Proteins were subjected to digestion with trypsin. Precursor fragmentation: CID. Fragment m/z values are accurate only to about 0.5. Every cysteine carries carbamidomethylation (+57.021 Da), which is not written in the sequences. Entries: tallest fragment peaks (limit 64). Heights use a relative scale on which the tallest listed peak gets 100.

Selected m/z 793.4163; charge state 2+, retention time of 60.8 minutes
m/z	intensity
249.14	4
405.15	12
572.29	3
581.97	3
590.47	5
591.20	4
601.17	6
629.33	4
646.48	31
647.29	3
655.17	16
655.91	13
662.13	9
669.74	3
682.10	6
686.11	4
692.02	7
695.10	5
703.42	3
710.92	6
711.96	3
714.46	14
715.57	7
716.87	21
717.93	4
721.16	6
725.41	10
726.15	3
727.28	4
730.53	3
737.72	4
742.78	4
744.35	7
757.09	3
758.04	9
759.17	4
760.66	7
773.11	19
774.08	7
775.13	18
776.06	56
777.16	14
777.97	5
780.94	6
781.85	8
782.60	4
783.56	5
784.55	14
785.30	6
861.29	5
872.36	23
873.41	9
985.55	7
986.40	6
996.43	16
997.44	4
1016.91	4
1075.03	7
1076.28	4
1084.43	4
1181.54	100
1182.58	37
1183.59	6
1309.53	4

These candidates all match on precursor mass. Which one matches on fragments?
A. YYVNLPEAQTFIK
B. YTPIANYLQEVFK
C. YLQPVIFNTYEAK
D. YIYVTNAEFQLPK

Option C. Matches (b and y ions) = 1 for A, 1 for B, 14 for C and 3 for D.

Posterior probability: 99%
Identified fragments:
  725.41 y6+
  872.36 y7+
  985.55 y8+
  1084.43 y9+
  1181.54 y10+
  1309.53 y11+
  655.17 y11++
  405.15 b3+
  601.17 b5+
  714.46 b6+
  861.29 b7+
  646.48 y11-H2O++
  249.14 a2+
  784.55 parent-H2O++
  715.57 b6+ 13C
  873.41 y7+ 13C
  1182.58 y10+ 13C